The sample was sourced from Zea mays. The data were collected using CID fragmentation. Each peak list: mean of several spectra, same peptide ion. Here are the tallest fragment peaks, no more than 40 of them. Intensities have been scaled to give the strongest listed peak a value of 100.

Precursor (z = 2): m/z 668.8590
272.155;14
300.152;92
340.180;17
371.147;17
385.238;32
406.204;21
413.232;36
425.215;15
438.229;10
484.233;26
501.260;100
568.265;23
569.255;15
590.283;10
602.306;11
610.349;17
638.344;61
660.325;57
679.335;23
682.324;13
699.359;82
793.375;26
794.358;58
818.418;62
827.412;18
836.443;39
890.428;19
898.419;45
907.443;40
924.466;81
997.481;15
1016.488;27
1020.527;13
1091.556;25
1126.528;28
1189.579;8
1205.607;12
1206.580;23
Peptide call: EGLLPQPTPSANL (prob. 0.99)
PTMs: none; Molecular formula: C59H97N15O20; Calculated monoisotopic mass: 1335.7034 Da; Share of listed intensity explained: 65%; Bonds covered: 9 of 12; Residues the ladder does not order: E1-L3, P9-S10
Peak labels: 272.155 is a3+ | 300.152 is b3+ | 385.238 is a4+ | 413.232 is b4+ | 484.233 is y5-NH3+ | 501.260 is y5+ | 568.265 is int. PTPSAN | 602.306 is y6+ | 610.349 is a6+ | 638.344 is b6+ | 682.324 is y7-NH3+ | 699.359 is y7+ | 818.418 is b8-H2O+ | 827.412 is y8+ | 836.443 is b8+ | 907.443 is y9-NH3+ | 924.466 is y9+ | 1020.527 is b10+ | 1091.556 is b11+ | 1205.607 is b12+